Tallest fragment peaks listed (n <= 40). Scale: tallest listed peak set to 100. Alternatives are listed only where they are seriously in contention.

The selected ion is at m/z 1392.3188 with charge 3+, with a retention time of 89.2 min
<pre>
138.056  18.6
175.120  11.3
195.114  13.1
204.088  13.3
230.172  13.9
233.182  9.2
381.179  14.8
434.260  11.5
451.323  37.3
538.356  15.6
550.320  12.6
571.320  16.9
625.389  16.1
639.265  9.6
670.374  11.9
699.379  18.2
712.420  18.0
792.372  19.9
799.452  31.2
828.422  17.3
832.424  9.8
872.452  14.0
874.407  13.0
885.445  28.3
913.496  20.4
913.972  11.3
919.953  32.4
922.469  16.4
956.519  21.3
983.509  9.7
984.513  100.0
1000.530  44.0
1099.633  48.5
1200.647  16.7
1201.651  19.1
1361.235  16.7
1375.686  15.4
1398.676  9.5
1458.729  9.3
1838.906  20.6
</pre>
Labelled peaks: internal-PGPE (381.179), b1 (434.260), y1 (451.323), y2 (538.356), b2 (571.320), y3 (625.389), internal-PGPEEE (639.265), b3 (699.379), y4 (712.420), b12(2+) (792.372), y5 (799.452), b4 (828.422), b5 (885.445), y6 (913.496), y15(2+) (919.953), a6 (956.519), y7-NH3 (983.509), b6 (984.513), y7 (1000.530), y9 (1200.647), y9 iso1 (1201.651), y11 (1458.729), y15 (1838.906)
Interpretation: [+304.2071]-EHQEGVPNSDEGYWDSTTPGPEEESISNSSSSK[+304.2071]
Match confidence: very high, 99%
Runners-up: nothing close
PTMs: a TMTpro tag on the N-terminus and a TMTpro tag on K33
Elemental formula: C163[13C]14H266N42[15N]4O70
Monoisotopic mass: 4173.9020 Da
Intensity explained: 68%
Backbone bonds with an ion: 17 of 32
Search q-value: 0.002
Protein: APC membrane recruitment protein 2 (Amer2, Q8CCJ4)
Location: 513-545
Taxon: Mus musculus

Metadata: Taxon: Mus musculus. The digestion used trypsin. Mass spectrometer Orbitrap Exploris 480, fragmentation HCD.